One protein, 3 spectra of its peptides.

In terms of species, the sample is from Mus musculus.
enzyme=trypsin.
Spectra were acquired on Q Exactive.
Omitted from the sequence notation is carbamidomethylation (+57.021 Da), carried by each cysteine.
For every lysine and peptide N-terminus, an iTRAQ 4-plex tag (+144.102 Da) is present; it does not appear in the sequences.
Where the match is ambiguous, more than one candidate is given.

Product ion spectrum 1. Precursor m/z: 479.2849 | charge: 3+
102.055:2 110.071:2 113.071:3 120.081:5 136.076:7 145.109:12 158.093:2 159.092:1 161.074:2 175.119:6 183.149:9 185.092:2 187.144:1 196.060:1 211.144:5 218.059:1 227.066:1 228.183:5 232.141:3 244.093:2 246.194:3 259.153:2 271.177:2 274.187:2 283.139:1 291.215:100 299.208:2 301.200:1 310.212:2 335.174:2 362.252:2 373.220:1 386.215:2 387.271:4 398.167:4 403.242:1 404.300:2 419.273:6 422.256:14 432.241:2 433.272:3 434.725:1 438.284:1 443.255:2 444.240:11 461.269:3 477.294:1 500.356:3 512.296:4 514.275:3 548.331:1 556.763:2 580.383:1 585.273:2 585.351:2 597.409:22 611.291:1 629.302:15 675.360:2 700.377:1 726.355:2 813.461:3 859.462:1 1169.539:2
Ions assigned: 175.119 (y1), 387.271 (y3), 500.356 (y4), 597.409 (y5), 299.208 (y5^2+), 232.141 (b1), 386.215 (b3), 514.275 (b4), 629.302 (b5), 726.355 (b6), 158.093 (y1-NH3), 271.177 (y2-NH3), 580.383 (y5-NH3), 611.291 (b5-H2O), 301.200 (a2), 283.139 (internal PGQ), 310.212 (internal PIV), 398.167 (internal PGQD), 145.109 (intact tag)
Candidates:
* SPGQDPIPIVLR	confident

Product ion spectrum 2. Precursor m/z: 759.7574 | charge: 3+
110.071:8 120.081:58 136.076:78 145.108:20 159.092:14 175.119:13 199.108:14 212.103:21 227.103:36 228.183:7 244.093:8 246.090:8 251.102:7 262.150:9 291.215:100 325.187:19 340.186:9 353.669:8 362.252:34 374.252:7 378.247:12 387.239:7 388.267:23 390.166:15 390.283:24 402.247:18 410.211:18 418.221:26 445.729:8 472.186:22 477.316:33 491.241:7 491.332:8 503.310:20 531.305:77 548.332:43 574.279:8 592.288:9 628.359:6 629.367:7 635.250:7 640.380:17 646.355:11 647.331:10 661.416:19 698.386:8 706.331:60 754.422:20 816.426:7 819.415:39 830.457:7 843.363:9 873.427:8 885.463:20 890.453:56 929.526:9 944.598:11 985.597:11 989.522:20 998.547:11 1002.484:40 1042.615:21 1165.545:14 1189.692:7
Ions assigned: 291.215 (y1), 362.252 (y2), 548.332 (y3), 661.416 (y4), 985.597 (y7), 1042.615 (y8), 1189.692 (y9), 491.241 (b3), 592.288 (b4), 706.331 (b5), 819.415 (b6), 890.453 (b7), 989.522 (b8), 531.305 (y3-NH3), 574.279 (b4-H2O), 873.427 (b7-NH3), 212.103 (internal PN), 325.187 (internal PNL), 120.081 (immonium F), 159.092 (immonium W), 145.108 (intact tag)
Candidates:
* MTNTNLAVVFGPNLLWAK	confident

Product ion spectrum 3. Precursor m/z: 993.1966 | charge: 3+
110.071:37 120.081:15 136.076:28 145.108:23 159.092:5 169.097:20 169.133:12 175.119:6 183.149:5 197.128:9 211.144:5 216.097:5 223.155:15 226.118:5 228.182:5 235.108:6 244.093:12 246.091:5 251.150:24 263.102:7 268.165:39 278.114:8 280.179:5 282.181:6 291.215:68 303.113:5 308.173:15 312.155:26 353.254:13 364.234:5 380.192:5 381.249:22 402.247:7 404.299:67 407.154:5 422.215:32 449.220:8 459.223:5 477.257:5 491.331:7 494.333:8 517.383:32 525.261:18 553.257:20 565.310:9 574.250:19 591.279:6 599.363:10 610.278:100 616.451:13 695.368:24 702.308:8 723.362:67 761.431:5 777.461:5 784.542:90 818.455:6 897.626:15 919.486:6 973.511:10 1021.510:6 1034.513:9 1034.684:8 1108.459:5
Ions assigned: 291.215 (y1), 404.299 (y2), 517.383 (y3), 616.451 (y4), 784.542 (y6), 897.626 (y7), 1034.684 (y8), 777.461 (y12^2+), 308.173 (b1), 422.215 (b2), 553.257 (b3), 610.278 (b4), 723.362 (b5), 919.486 (b7), 1034.513 (b8), 280.179 (a1), 525.261 (a3), 695.368 (a5), 169.097 (internal PA), 169.133 (internal PV-CO), 183.149 (internal LP-CO), 197.128 (internal PV), 211.144 (internal LP), 216.097 (internal DQ-CO), 223.155 (internal LH-CO), 235.108 (internal DF-CO), 244.093 (internal DQ), 246.091 (internal NM), 251.150 (internal LH), 263.102 (internal DF), 268.165 (internal GLP), 278.114 (internal YN), 282.181 (internal LPA), 303.113 (internal NMG), 312.155 (internal PVD), 364.234 (internal LHL), 380.192 (internal ELH), 381.249 (internal LPAV), 407.154 (internal DQY), 459.223 (internal PVDF), 494.333 (internal PAVIL), 574.250 (internal PVDFD), 702.308 (internal PVDFDQ), 110.071 (immonium H), 120.081 (immonium F), 136.076 (immonium Y), 145.108 (intact tag)
Candidates:
* YNMGLPVDFDQYNELHLPAVILK	confident

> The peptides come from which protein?
Rho GTPase-activating protein 1 (Arhgap1, Q5FWK3).

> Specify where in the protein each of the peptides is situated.
SPGQDPIPIVLR (253-264), YNMGLPVDFDQYNELHLPAVILK (297-319), MTNTNLAVVFGPNLLWAK (387-404).

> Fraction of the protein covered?
Coverage = 53/439 residues = 12%.